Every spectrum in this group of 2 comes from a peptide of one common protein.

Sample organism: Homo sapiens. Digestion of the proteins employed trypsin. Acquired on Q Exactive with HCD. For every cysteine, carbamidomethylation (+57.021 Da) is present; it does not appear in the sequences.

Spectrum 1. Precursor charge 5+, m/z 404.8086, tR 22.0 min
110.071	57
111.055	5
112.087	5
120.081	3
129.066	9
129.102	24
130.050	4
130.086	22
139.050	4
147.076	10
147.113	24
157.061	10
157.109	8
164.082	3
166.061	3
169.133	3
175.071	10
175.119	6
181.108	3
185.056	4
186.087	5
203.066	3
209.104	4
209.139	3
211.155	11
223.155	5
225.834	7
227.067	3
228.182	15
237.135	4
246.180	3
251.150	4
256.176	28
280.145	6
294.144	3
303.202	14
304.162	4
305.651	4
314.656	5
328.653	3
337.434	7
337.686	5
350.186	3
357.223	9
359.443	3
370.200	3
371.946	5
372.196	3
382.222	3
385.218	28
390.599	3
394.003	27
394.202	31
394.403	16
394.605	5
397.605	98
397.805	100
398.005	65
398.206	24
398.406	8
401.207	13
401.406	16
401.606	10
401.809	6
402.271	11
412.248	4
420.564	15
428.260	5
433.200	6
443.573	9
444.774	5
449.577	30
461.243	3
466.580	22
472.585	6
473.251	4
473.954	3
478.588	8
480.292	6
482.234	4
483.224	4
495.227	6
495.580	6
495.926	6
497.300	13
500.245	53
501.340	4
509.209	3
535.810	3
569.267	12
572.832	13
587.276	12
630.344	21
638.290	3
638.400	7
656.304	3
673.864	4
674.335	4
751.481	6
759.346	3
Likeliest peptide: RVEDSSSN(+0.98)GQAHIHVVGVK, 99%
Annotation:
y1: 147.113
y2: 246.180
y3: 303.202
y4: 402.271
y5: 501.340
y6: 638.400
y7: 751.481
y8(2+): 444.774
y9(2+): 480.292
y11(2+): 572.832
y11(3+): 382.222
y12(2+): 630.344
y12(3+): 420.564
y13(2+): 673.864
y13(3+): 449.577
y14(3+): 478.588
b2: 256.176
b3: 385.218
b4: 500.245
b5: 587.276
b5(2+): 294.144
y1-18: 129.102
y1-17: 130.086
y10-17(2+): 535.810
b2-17(2+): 120.081
b4-18: 482.234
b4-17: 483.224
b5-18: 569.267
b6-18: 656.304
b6-18(2+): 328.653
a2: 228.182
a3: 357.223
precursor-18(5+): 401.207
precursor-17(5+): 401.406
immonium H: 110.071
immonium R-17: 112.087
precursor-17(5+) isotope: 401.606
precursor-17(5+) 2nd isotope: 401.809

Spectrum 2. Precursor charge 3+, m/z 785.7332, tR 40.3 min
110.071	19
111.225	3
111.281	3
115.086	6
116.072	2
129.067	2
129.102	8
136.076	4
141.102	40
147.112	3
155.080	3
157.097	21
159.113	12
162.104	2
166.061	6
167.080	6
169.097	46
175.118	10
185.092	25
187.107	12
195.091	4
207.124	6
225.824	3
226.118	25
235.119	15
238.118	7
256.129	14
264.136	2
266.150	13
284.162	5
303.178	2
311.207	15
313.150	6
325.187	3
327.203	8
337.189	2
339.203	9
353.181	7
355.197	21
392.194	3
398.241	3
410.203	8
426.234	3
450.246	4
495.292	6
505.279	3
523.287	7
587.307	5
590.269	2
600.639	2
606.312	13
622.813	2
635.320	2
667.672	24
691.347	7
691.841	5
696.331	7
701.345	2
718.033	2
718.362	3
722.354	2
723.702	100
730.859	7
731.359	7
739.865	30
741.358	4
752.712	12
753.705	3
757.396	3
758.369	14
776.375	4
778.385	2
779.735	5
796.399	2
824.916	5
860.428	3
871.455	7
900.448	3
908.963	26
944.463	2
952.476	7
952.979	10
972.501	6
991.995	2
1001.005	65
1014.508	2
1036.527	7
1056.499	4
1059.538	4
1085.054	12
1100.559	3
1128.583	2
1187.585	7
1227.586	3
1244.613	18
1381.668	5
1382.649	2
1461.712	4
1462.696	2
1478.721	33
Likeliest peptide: VSPAPSPAGIPHGSQTIGNHFQR, 99%
Annotation:
y1: 175.118
y2: 303.178
y3: 450.246
y4: 587.307
y5: 701.345
y6: 758.369
y7: 871.455
y8: 972.501
y9: 1100.559
y10: 1187.585
y11: 1244.613
y11(2+): 622.813
y12: 1381.668
y12(2+): 691.347
y13: 1478.721
y13(2+): 739.865
y14(2+): 796.399
y15(2+): 824.916
y16(2+): 860.428
y17(2+): 908.963
y18(2+): 952.476
y19(2+): 1001.005
y20(2+): 1036.527
y21(2+): 1085.054
y21(3+): 723.702
y22(2+): 1128.583
y22(3+): 752.712
b2: 187.107
b3: 284.162
b4: 355.197
y11-17: 1227.586
y13-17: 1461.712
y13-18(2+): 730.859
y13-17(2+): 731.359
y17-17(2+): 900.448
y19-18(2+): 991.995
b2-18: 169.097
b3-18: 266.150
b4-18: 337.189
b20-18(2+): 944.463
a2: 159.113
a4: 327.203
precursor-18(3+): 779.735
AG internal: 129.067
SP-28 internal: 157.097
SP-18 internal: 167.080
SP internal: 185.092
PH-28 internal: 207.124
PAG internal: 226.118
PH internal: 235.119
SPA-18 internal: 238.118
SPA internal: 256.129
SPAG internal: 313.150
PAGI internal: 339.203
SPAP internal: 353.181
PSPAG internal: 410.203
PSPAGI internal: 523.287
immonium H: 110.071
y18(2+) isotope: 952.979

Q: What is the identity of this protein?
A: AT-rich interactive domain-containing protein 2 (ARID2, Q68CP9).